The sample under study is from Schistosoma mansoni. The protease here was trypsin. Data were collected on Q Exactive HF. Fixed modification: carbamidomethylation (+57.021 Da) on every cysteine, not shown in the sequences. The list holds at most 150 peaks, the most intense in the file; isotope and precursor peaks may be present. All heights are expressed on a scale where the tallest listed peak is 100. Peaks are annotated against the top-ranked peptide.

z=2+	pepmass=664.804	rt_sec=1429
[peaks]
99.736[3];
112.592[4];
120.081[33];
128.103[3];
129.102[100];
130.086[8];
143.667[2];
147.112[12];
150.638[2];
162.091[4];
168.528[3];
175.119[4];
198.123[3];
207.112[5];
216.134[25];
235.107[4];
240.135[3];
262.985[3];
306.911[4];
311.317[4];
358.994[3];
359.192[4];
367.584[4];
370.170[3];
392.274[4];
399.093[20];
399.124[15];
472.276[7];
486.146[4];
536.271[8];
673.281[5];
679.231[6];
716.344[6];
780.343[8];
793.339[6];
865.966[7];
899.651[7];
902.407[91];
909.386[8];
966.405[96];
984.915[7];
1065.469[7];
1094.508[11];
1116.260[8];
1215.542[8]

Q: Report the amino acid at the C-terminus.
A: K (lysine).

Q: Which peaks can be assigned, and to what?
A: 120.08 is imm F | 129.10 is y1-18 | 130.09 is y1-17 | 147.11 is y1 | 207.11 is a2 | 235.11 is b2 | 359.19 is y3-64 | 472.28 is y4-64 | 536.27 is y4 | 716.34 is y6-64 | 780.34 is y6 | 793.34 is b7 | 902.41 is y8-64 | 909.39 is y7 | 966.41 is y8 | 1094.51 is y9

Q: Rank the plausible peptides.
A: FSKGEEDLM[Oxidation]EK
Estimated probability: 99%

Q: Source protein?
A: T-complex protein 1 subunit theta (G4VPS5), residues 268 to 278.

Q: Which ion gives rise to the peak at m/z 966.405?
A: The annotation at m/z 966.405 is y8, which stands for the last 8 residues (GEEDLMEK), charge 1+.